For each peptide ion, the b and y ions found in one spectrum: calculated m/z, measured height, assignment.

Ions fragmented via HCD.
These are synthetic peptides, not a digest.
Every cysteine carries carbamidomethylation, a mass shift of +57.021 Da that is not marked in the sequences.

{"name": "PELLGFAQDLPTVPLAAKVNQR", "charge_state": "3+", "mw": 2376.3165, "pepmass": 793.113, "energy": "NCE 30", "moz": [175.119, 227.103, 303.178, 340.187, 358.214, 393.733, 417.220, 450.275, 453.271, 498.801, 510.292, 516.289, 548.335, 598.859, 644.384, 647.385, 657.361, 703.928, 715.421, 728.398, 761.441, 786.458, 825.470, 856.456, 860.989, 899.542, 934.523, 963.034, 971.483, 996.595, 1019.576, 1076.118, 1084.567, 1095.663, 1140.639, 1196.711, 1282.668, 1293.764, 1381.736, 1406.848], "ab": [52, 503, 20, 713, 31, 60, 58, 15, 265, 915, 95, 122, 68, 12, 96, 435, 236, 162, 134, 99, 157, 167, 198, 63, 320, 73, 152, 484, 217, 1000, 218, 101, 227, 45, 23, 46, 60, 301, 63, 27], "ion": ["y1", "b2", "y2", "b3", "y6++", "y7++", "y3", "y8++", "b4", "y9++", "b5", "y4", "y10++", "y11++", "y5", "y12++", "b6", "y13++", "y6", "b7", "y14++", "y7", "y15++", "b8", "y16++", "y8", "y17++", "y18++", "b9", "y9", "y19++", "y20++", "b10", "y10", "y21++", "y11", "b12", "y12", "b13", "y13"]}

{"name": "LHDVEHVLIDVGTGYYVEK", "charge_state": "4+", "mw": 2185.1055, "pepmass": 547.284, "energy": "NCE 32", "moz": [147.113, 251.150, 269.647, 276.155, 351.179, 366.177, 375.224, 415.711, 424.231, 430.213, 465.246, 472.253, 528.795, 538.287, 586.309, 594.288, 635.843, 664.354, 678.856, 701.350, 731.347, 743.388, 758.372, 830.416, 859.420, 916.441, 943.500, 1056.584, 1171.611, 1270.679], "ab": [165, 336, 43, 193, 42, 382, 242, 410, 11, 42, 61, 343, 128, 479, 1000, 137, 97, 122, 14, 208, 155, 16, 346, 123, 68, 56, 77, 29, 54, 19], "ion": ["y1", "b2", "y4++", "y2", "y5++", "b3", "y3", "b7++", "b11+++", "y7++", "b4", "b8++", "b9++", "y4", "b10++", "b5", "b11++", "b12++", "y12++", "y5", "b6", "b14++", "y6", "b7", "y7", "y8", "b8", "b9", "b10", "b11"]}

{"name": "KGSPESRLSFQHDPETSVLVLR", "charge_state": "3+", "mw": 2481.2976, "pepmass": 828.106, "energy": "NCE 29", "moz": [175.119, 273.156, 288.203, 507.303, 609.317, 633.346, 677.847, 735.360, 814.426, 1013.599, 1048.524, 1105.582, 1177.609, 1217.627], "ab": [265, 64, 58, 43, 67, 80, 129, 1000, 58, 746, 167, 227, 136, 62], "ion": ["y1", "b3", "y2", "y9++", "b11++", "y11++", "b12++", "b13++", "y14++", "y9", "b19++", "y19++", "y21++", "b11"]}